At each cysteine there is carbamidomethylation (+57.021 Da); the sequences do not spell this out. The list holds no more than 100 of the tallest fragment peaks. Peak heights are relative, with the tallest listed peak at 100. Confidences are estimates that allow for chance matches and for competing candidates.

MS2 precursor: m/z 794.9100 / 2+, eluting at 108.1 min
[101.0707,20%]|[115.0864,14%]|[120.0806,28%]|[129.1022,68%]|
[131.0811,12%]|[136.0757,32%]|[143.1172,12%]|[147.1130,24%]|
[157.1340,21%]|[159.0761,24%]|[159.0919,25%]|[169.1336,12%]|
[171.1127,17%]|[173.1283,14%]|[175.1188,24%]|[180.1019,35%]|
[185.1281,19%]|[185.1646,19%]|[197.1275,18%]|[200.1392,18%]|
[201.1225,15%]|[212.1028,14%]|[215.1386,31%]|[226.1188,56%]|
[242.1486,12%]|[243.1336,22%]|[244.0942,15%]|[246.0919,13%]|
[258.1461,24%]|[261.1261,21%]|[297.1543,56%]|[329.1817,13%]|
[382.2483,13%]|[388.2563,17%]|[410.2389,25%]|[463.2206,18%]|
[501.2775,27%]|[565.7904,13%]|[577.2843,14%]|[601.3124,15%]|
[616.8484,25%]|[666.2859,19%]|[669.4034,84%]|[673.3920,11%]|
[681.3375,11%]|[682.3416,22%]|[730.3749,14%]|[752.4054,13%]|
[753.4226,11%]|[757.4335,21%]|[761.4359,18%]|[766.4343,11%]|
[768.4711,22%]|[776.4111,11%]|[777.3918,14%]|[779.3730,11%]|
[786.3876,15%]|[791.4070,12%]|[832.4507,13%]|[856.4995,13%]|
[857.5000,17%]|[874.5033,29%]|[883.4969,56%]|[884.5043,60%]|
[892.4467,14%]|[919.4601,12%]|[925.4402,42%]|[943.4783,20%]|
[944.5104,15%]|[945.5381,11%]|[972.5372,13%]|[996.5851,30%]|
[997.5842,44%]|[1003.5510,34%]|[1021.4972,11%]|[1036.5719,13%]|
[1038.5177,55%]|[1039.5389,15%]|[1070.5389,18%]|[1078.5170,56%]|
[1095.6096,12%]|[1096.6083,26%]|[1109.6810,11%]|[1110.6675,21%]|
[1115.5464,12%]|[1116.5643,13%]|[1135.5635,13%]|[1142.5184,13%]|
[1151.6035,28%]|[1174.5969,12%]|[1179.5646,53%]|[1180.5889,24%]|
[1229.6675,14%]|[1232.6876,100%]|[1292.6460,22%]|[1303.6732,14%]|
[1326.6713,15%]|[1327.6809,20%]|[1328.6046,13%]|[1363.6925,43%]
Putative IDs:
- PQALTGELITETCR, 0.90
PTMs: only the fixed ones; Theoretical neutral mass: 1587.7927 Da; Precursor error: +8.0 ppm; Matched intensity: 19%; Cleavages seen: 9 of 13; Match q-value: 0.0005; Precursor neutral mass: 1587.805 Da; Peptide ends: one end was not made by the enzyme; Order not fixed by the main ion series: P1-Q2, T10-C13
Ion assignments: immonium Q 101.0707, y1 175.1188, b2 226.1188, b3 297.1543, b4 410.2389, y5 666.2859, y12^2 682.3416, y6 779.3730, prec-NH3^2 786.3876, y7 892.4467, y8 1021.4972, y9 1078.5170, y10 1179.5646, y11 1292.6460, y12 1363.6925

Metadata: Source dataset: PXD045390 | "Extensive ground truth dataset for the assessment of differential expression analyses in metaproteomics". FASP (pure cultures, matrix 1) or S-Trap (matrices 2, 3) lysis and tryptic digestion, C18 desalting; peptides mixed at defined ratios; 1 µg on 75 cm C18 nanoLC, 140 min gradient, Orbitrap Exploris 480 DDA top15. Peptides were produced with trypsin as the protease. The peptide ions were fragmented by HCD; the mass spectrometer was Orbitrap Exploris 480.